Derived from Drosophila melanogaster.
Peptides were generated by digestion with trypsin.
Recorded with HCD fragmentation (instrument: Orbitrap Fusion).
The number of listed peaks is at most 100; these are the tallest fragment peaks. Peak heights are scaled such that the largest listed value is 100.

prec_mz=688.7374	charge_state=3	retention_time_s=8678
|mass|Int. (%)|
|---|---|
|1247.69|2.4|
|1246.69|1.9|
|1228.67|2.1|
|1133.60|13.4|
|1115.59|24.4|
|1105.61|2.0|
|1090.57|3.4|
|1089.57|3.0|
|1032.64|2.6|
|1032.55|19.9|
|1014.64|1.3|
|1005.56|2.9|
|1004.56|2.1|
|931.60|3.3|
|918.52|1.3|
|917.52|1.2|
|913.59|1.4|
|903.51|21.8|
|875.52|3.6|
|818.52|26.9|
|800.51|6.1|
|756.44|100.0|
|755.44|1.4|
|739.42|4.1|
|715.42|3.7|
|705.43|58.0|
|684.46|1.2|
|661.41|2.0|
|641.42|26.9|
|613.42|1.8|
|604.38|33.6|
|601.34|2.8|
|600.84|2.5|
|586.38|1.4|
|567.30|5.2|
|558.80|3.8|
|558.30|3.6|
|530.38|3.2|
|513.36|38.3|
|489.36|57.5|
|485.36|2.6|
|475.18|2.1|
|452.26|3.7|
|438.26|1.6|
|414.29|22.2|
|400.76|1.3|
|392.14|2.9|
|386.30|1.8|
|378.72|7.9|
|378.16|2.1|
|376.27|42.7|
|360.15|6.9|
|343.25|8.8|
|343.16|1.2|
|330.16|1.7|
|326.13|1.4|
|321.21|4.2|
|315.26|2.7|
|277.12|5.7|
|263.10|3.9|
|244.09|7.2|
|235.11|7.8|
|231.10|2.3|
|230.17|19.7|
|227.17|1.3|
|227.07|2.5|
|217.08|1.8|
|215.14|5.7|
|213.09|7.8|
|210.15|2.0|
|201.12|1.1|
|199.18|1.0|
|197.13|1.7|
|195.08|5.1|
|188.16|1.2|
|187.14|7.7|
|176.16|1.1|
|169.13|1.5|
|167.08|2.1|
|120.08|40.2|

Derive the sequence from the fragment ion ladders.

The uncharged mass of the precursor at m/z 688.7374 (3+) is 2063.190 Da.

The y series is read from the C-terminus and starts from water plus a proton (19.018):
y1 376.27: +357.25 = K(+229.16)
y2 489.36: +113.09 = L/I
y3 604.38: +115.02 = D
y4 705.43: +101.05 = T
y5 818.52: +113.09 = L/I
y6 931.60: +113.08 = L/I
y7 1032.64: +101.04 = T
Final y -> MH+: 1031.56 = an open gap

b series, N-terminal end first, starting from the mass of a proton (1.007):
b1 343.25: +342.24 = L/I with the terminal +229.16
b2 414.29: +71.04 = A
b3 513.36: +99.07 = V
b4 641.42: +128.06 = Q
b5 756.44: +115.02 = D
b6 903.51: +147.07 = F
b7 1032.55: +129.04 = E
b8 1133.60: +101.05 = T
b9 1246.69: +113.09 = L/I

Answer: the peptide is [TMT6plex]-LAVQDFETLLTDLK[TMT6plex], with calculated mass 2063.192 Da. These steps cannot tell L from I.

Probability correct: 99%
Fragment matches:
756.44,b5
705.43,y4
489.36,y2
376.27,y1
120.08,Imm-F
513.36,b3
604.38,y3
641.42,b4
818.52,y5
1115.59,b8-H2O
414.29,b2
903.51,b6
1032.55,b7
230.17,cleaved tag
1133.60,b8
343.25,b1
213.09,int ET-H2O
235.11,int DF-CO
187.14,int TL-CO
244.09,int QD
360.15,int FET-H2O
800.51,y5-H2O
277.12,int FE
215.14,int TL
739.42,b5-NH3
263.10,int DF
875.52,a6
931.60,y6
392.14,int DFE
315.26,a1
485.36,a3
1032.64,y7
1247.69,b9 iso1
231.10,int ET
1004.56,a7
1228.67,b9-H2O
378.16,int FET
1105.61,a8
1246.69,b9
613.42,a4
386.30,a2
217.08,int TD
330.16,int LTD
197.13,int TL-H2O
913.59,y6-H2O
586.38,y3-H2O
1014.64,y7-H2O
400.76,y5-H2O++
227.17,int LL
343.16,int VQD
199.18,int LL-CO